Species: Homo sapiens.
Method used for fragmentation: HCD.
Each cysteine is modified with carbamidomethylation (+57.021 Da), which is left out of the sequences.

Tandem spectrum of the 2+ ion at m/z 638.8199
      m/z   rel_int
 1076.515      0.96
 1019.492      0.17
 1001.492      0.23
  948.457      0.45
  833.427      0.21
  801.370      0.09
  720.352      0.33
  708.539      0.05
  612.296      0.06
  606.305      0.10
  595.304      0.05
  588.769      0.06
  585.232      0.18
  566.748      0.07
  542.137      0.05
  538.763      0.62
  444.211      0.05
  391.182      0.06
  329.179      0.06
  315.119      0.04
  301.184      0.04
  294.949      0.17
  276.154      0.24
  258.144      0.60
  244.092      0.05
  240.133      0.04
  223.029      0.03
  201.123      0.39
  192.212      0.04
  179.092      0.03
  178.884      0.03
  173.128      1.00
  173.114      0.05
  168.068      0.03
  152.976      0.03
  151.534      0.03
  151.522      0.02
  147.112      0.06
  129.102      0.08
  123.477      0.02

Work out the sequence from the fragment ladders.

Precursor neutral mass is 1275.625 Da (m/z 638.8199, charge state 2+).

y series, C-terminal residue first, counted from water plus a proton (19.018):
y1 147.112: +128.094 = K
y2 276.154: +129.042 = E
y3 391.182: +115.028 = D
y5 606.305: +215.123 = a gap (could be K + S, in either order)
y6 720.352: +114.047 = N
y7 833.427: +113.075 = L/I
y8 948.457: +115.030 = D
y9 1019.492: +71.035 = A
y10 1076.515: +57.023 = G
From the final y ion to the full peptide (MH+): 200.12 = a gap (could be L/I + S, or T + V, in either order)

With a proton (1.007) as the starting point, the b ladder from the N-terminus reads:
b2 201.123: +200.116 = a gap (could be L/I + S, or T + V, in either order)
b3 258.144: +57.021 = G
b4 329.179: +71.035 = A
b5 444.211: +115.032 = D
b? 1001.492: +557.281 = a gap that this step does not resolve
Spacing between the final b ion and MH+ minus water: 257.13 = a gap (could be A + W, or E + K, or R + T, in either order)

Reading, N- to C-terminus: [200.116 Da]GADLN[215.123 Da]DEK (unresolved stretches are given as masses). Any L could be I.

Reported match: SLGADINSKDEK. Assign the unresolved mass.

200.116 = SL (calculated 200.116)
215.123 = SK (calculated 215.127)
Total: 1275.631 Da calculated, 1275.625 Da from the precursor.

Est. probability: 99%
Labelled peaks: 129.102 y1-H2O, 147.112 y1, 173.128 a2, 201.123 b2, 240.133 b3-H2O, 244.092 internal GAD, 258.144 b3, 276.154 y2, 301.184 a4, 329.179 b4, 391.182 y3, 444.211 b5, 538.763 y10++, 595.304 y11++, 606.305 y5, 720.352 y6, 833.427 y7, 948.457 y8, 1001.492 b10, 1019.492 y9, 1076.515 y10